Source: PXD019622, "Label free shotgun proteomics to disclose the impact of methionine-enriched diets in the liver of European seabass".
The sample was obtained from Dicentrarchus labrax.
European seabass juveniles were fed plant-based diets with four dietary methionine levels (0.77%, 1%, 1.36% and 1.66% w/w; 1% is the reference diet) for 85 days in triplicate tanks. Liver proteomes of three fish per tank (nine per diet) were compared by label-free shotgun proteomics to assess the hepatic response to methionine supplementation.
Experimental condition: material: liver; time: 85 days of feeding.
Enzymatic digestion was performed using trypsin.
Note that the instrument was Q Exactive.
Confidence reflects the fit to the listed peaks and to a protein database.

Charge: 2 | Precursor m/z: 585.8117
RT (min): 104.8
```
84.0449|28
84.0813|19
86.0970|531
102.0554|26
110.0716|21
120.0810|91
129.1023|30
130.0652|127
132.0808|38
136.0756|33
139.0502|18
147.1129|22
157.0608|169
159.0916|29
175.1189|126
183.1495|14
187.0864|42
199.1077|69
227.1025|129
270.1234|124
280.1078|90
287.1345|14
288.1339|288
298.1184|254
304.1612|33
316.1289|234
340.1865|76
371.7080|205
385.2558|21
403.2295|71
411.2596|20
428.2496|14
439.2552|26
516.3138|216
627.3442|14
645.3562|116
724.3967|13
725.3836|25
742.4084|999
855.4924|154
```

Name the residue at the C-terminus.
Arginine, i.e. R.

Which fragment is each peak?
[(175.12, "y(1) +R"), (304.16, "y(2) +E"), (403.23, "y(3) +V"), (516.31, "y(4) +L"), (645.36, "y(5) +E"), (742.41, "y(6) +P"), (371.71, "y(6)++"), (855.49, "y(7) +L"), (428.25, "y(7)++"), (316.13, "b(2) +EW"), (287.13, "y(2)-NH3"), (627.34, "y(5)-H2O"), (724.40, "y(6)-H2O"), (725.38, "y(6)-NH3"), (298.12, "b(2)-H2O"), (102.06, "a(1)"), (288.13, "a(2)"), (199.11, "int. PE-CO"), (227.10, "int. PE"), (340.19, "int. LPE"), (439.26, "int. PELV"), (84.04, "immonium E-H2O"), (86.10, "immonium L/I"), (159.09, "immonium W")]

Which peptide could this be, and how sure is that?
EWLPELVER (99%)

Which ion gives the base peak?
m/z 742.4084 represents y(6), namely the last 6 residues (PELVER), charge 1+.

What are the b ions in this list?
b2.

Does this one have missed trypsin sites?
Zero missed sites.